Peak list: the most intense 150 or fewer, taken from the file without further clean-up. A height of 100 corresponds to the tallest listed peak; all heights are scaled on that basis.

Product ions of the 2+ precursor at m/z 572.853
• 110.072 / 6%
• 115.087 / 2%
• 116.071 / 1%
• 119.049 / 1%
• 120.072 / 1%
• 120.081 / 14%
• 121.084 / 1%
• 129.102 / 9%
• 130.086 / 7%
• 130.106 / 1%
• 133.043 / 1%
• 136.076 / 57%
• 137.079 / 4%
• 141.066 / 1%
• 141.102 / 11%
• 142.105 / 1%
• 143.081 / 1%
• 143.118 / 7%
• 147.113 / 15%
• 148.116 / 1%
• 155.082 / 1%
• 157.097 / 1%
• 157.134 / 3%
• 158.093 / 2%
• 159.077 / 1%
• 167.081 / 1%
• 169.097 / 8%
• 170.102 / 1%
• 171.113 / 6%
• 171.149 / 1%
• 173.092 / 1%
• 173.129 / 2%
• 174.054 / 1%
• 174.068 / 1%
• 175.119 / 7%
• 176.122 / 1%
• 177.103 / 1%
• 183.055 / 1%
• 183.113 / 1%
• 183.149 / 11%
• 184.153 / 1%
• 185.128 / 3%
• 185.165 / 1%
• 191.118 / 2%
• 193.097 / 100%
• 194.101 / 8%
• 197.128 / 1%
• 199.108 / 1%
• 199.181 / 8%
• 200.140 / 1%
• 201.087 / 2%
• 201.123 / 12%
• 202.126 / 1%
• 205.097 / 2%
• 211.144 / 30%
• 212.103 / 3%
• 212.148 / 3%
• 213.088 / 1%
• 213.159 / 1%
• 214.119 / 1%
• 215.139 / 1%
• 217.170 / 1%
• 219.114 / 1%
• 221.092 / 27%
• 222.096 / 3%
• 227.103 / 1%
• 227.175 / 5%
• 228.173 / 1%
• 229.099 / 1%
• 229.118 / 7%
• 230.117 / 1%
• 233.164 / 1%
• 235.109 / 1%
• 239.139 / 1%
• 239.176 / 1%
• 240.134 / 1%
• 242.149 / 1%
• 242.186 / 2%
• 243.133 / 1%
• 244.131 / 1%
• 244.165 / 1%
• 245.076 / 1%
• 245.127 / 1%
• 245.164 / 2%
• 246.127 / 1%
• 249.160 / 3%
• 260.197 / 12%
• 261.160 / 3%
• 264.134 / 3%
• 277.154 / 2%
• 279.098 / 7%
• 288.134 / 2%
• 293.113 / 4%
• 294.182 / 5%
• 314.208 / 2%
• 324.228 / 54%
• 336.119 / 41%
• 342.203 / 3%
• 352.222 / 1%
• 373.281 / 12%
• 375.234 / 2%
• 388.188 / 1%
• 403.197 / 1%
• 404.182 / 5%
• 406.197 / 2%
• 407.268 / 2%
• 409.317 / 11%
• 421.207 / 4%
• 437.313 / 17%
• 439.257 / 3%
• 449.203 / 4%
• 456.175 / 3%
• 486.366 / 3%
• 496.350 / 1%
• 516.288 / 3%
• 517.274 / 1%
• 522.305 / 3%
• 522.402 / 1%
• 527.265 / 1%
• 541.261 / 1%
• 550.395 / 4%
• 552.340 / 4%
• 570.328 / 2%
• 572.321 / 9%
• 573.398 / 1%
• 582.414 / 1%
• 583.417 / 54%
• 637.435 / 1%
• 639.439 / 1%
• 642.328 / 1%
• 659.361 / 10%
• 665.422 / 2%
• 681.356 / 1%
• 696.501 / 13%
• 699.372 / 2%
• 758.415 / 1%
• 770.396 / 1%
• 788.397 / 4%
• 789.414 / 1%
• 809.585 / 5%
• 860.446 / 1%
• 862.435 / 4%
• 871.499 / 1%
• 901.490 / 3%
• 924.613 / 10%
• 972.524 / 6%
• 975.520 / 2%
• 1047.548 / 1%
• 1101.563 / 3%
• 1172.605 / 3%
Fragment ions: 147.113 (y1), 260.197 (y2), 373.281 (y3), 486.366 (y4), 583.417 (y5), 696.501 (y6), 809.585 (y7), 924.613 (y8), 221.092 (b2), 336.119 (b3), 449.203 (b4), 129.102 (y1-H2O), 130.086 (y1-NH3), 242.186 (y2-H2O), 193.097 (a2), 421.207 (a4), 183.149 (int(IP-CO)), 199.181 (int(LI-CO)), 201.123 (int(DL-CO)), 211.144 (int(IP)), 227.175 (int(LI)), 229.118 (int(DL)), 279.098 (int(YD)), 324.228 (int(LIP)), 342.203 (int(DLI)), 437.313 (int(LIPL)), 439.257 (int(DLIP)), 136.076 (imm. Y), 130.106 (y1-H2O iso1), 137.079 (imm. Y iso1), 148.116 (y1 iso1), 184.153 (int(IP-CO) iso1), 194.101 (a2 iso1), 202.126 (int(DL-CO) iso1), 212.148 (int(IP) iso1), 222.096 (b2 iso1)
Top hit: GYDLIPLLIK, probability 99%
Elemental formula: C56H93N11O14
Backbone bonds with an ion: 8 of 9
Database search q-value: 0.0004
Observed mass: 1143.691 Da

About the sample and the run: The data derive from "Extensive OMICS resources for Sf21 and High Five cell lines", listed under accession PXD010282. The study covers Spodoptera frugiperda and Trichoplusia ni. Sample conditions: strain: Sf21; material: cells; extract: tryptic peptides, high pH reversed-phase prefractionated; method: MaxQuant Andromeda peak list, HCD FTMS. Peptides were generated by digestion with trypsin. Processing: isotope clusters collapsed and converted to charge 1; other peaks left as measured.